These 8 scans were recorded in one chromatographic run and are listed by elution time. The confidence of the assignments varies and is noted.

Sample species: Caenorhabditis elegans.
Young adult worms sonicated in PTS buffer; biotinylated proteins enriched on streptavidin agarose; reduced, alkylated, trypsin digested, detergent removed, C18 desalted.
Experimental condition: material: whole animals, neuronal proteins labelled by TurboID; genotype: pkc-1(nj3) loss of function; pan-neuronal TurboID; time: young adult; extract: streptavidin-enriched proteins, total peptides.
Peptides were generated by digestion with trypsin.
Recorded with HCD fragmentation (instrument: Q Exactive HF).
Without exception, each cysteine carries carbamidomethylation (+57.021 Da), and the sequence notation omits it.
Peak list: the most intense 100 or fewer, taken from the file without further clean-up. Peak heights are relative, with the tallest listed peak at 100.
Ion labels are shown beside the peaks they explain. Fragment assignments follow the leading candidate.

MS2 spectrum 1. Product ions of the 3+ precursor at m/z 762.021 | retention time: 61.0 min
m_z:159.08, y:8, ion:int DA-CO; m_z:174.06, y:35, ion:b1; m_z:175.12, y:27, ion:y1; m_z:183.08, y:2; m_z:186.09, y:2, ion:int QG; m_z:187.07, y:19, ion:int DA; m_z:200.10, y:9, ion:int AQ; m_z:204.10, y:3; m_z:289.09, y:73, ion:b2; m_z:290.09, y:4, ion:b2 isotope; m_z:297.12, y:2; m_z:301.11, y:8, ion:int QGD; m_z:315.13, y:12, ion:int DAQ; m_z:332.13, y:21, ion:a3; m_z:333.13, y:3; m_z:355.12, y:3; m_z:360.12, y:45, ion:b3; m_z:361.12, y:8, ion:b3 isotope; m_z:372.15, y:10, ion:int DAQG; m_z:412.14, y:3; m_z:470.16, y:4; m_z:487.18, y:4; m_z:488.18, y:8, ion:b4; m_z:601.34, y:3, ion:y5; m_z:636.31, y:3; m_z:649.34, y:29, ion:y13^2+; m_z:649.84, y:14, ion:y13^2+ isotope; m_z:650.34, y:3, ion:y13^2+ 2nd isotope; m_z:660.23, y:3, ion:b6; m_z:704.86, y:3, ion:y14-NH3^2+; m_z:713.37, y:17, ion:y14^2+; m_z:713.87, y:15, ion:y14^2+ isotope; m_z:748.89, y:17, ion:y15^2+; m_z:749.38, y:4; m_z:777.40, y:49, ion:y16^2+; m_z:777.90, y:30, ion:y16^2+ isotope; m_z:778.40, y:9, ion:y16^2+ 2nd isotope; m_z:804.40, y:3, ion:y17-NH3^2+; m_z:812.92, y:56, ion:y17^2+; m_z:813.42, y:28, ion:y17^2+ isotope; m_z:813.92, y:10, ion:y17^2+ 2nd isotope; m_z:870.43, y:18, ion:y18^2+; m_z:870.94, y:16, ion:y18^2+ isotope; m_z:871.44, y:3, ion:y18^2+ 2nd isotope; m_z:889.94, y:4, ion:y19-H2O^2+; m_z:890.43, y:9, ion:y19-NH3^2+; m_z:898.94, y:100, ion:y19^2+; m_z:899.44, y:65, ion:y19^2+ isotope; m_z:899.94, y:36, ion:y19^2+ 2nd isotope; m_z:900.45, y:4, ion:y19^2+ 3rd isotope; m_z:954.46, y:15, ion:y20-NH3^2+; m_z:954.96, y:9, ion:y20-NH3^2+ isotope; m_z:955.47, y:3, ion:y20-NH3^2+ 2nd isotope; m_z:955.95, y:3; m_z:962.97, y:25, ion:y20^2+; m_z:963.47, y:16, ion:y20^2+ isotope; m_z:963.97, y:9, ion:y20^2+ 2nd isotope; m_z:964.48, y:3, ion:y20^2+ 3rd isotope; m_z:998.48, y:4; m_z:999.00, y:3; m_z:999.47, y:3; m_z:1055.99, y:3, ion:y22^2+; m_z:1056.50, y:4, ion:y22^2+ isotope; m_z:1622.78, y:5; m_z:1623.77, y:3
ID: [Acetyl]-MDAQGDAGAQGGSQGGPRPSNKR (prob. 99%)
Modifications: acetylation on the N-terminus; Calculated mass: 2283.0411 Da; Share of listed intensity explained: 95%; Bonds covered: 12 of 22

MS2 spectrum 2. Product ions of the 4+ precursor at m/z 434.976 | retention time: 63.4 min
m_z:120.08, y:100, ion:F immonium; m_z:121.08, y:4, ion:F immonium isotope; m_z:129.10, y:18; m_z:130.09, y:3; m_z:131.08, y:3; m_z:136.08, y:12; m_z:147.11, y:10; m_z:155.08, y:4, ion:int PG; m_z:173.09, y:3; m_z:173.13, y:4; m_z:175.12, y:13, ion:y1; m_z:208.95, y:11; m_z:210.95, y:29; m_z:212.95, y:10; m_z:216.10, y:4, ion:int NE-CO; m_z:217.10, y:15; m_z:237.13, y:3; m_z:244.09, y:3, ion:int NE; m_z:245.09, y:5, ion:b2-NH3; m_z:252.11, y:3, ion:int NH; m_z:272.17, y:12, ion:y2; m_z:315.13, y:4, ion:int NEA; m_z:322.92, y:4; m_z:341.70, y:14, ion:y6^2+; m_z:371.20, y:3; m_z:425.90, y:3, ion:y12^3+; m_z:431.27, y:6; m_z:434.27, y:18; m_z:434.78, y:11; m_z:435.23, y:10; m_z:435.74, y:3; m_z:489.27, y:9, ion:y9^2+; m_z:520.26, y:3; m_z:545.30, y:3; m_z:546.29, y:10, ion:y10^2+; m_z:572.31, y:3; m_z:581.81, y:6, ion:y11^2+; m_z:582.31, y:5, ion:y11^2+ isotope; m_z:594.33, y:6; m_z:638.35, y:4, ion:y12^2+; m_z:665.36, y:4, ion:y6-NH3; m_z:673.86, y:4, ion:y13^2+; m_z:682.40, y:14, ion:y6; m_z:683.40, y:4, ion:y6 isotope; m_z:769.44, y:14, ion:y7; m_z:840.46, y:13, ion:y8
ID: FNEALANHASPGQKPR (prob. 99%)
Modifications: none; Calculated mass: 1735.8754 Da; Share of listed intensity explained: 57%; Bonds covered: 10 of 15

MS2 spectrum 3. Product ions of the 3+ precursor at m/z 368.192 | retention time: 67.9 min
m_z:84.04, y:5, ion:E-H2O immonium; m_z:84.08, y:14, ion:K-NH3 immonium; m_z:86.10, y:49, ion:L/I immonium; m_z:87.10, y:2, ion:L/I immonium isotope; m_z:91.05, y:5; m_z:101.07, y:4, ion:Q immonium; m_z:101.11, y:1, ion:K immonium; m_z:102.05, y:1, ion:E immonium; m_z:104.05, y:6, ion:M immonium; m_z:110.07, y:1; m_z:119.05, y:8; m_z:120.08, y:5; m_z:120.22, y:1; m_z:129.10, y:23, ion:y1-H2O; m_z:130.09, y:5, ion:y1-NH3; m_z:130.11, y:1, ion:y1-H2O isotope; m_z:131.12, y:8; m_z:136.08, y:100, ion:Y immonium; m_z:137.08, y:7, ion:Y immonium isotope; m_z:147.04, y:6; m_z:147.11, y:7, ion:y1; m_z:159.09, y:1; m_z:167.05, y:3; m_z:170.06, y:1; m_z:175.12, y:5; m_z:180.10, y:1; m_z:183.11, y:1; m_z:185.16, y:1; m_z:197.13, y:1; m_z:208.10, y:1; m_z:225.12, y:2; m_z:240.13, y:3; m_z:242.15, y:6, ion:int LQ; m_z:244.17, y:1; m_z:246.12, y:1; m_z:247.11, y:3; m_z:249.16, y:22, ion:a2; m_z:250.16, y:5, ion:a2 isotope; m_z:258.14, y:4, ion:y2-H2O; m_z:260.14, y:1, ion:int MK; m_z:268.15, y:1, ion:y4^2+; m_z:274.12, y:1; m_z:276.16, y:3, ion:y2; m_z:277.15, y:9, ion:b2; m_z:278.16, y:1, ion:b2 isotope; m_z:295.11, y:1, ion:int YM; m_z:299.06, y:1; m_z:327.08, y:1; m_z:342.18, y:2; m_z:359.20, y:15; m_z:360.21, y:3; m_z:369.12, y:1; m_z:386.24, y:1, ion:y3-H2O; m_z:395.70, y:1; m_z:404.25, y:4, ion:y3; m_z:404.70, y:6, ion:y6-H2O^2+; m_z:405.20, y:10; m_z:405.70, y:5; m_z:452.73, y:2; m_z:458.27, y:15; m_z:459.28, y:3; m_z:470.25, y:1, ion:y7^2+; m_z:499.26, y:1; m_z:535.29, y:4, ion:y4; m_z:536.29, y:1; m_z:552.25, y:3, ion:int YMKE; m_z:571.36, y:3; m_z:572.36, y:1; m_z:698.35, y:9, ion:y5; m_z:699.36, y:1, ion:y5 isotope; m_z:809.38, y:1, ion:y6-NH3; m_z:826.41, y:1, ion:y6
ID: YLQYMKEK (prob. 99%)
Modifications: none; Calculated mass: 1101.5529 Da; Share of listed intensity explained: 71%; Bonds covered: 7 of 7

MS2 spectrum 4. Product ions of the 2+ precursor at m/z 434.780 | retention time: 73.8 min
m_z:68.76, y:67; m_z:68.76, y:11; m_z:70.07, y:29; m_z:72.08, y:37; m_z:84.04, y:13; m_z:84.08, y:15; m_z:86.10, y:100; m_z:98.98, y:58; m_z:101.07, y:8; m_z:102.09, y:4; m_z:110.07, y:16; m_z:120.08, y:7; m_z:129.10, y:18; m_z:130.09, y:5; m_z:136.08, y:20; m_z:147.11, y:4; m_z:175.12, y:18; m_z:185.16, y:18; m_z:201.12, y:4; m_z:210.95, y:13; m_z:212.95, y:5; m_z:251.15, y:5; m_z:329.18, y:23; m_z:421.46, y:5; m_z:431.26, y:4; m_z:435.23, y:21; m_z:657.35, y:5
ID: no reliable match

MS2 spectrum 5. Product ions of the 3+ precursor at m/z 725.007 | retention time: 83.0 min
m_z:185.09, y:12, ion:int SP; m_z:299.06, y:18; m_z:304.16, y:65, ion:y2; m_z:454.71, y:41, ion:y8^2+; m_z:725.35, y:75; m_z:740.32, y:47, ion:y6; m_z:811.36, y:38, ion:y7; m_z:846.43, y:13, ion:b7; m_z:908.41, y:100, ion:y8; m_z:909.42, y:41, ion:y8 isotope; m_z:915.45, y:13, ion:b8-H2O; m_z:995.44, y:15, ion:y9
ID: KLEYPTNSASSSPASSFDER (prob. 90%)
Modifications: none; Calculated mass: 2171.9971 Da; Share of listed intensity explained: 81%; Bonds covered: 6 of 19

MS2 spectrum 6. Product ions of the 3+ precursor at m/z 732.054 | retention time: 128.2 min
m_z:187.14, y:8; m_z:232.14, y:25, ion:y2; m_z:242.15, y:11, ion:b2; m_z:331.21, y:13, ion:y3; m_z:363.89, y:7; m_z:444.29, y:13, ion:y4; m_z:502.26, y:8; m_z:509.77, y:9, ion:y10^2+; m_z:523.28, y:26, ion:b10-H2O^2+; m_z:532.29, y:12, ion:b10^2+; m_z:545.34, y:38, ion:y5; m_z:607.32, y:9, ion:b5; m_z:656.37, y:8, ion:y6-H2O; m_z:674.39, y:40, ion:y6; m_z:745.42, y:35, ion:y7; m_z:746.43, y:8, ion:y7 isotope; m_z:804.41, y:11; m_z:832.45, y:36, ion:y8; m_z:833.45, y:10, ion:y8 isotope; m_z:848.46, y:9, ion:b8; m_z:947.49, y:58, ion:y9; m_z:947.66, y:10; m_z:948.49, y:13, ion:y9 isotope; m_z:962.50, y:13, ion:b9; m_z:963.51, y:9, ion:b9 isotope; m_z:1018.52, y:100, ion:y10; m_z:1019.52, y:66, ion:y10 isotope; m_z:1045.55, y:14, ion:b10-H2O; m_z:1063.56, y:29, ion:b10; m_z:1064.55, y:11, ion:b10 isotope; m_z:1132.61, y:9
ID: IQDLHAGLNTIADSAETLVGR (prob. 99%)
Modifications: none; Calculated mass: 2193.1390 Da; Share of listed intensity explained: 92%; Bonds covered: 14 of 20

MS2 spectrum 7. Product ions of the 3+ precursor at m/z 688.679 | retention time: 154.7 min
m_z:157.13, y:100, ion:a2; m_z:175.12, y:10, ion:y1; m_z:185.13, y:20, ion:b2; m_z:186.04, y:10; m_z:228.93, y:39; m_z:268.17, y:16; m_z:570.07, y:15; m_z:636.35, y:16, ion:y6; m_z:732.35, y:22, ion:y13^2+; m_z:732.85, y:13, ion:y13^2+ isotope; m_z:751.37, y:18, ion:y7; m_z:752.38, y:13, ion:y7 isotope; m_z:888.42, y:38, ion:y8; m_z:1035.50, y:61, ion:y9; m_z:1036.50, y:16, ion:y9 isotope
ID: AIATLMADEIFHDVAYGAR (prob. 90%)
Modifications: none; Calculated mass: 2063.0146 Da; Share of listed intensity explained: 80%; Bonds covered: 7 of 18

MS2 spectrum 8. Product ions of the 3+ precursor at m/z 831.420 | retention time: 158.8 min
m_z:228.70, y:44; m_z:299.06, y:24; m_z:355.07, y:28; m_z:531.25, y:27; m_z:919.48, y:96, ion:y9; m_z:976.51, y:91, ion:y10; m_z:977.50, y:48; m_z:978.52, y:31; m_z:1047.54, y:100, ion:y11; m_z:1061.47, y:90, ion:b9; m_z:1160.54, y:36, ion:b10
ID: KWDTCAVEAVLTAAGGTLTDISGR (prob. 90%)
Modifications: only the fixed ones; Calculated mass: 2491.2377 Da; Share of listed intensity explained: 67%; Bonds covered: 5 of 23